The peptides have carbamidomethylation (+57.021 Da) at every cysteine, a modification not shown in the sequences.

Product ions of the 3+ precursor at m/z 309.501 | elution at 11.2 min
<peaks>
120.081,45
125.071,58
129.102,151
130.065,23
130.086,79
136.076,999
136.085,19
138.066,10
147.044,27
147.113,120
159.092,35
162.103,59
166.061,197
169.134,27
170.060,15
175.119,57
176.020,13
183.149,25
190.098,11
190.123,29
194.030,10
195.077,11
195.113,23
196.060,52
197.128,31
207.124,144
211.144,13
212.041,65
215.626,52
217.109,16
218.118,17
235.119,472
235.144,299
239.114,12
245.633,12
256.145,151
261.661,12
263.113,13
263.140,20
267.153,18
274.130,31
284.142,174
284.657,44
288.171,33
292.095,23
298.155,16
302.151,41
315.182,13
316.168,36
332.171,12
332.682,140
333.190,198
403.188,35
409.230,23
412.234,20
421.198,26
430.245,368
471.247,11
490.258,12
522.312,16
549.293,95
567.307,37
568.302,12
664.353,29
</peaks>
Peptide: YVPHPWK (99%)
Mods: none; Formula: C47H63N11O9; Monoisotopic mass: 925.4810 Da; Intensity explained: 76%; Bond coverage: 5 of 6; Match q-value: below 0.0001; Taxon: Mus musculus; Precursor neutral mass: 925.481 Da
Marked peaks: y1-H2O = 129.10, y1-NH3 = 130.09, imm. Y = 136.08, y1 = 147.11, imm. W = 159.09, internal VP-CO = 169.13, internal VP = 197.13, internal PH-CO = 207.12, y3 2+ = 215.63, internal PH = 235.12, a2 = 235.14, internal PW-CO = 256.15, b2 = 263.14, internal PW = 284.14, y2-H2O = 315.18, y2-NH3 = 316.17, internal PHP = 332.17, y5 2+ = 332.68, y2 = 333.19, y3-H2O = 412.23, internal HPW = 421.20, y3 = 430.25, y4-H2O = 549.29, y4 = 567.31, y5 = 664.35

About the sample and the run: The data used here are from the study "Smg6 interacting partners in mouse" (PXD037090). This sample is of Mus musculus origin. The sample: material: chromatoid body from testis; genotype: Smg6 germ-cell conditional knockout (Ngn3-Cre); extract: DDX4 immunoprecipitation (chromatoid body isolation). The proteins had been digested by trypsin. Mass spectrometer: LTQ Orbitrap Elite. Fragmentation method: HCD.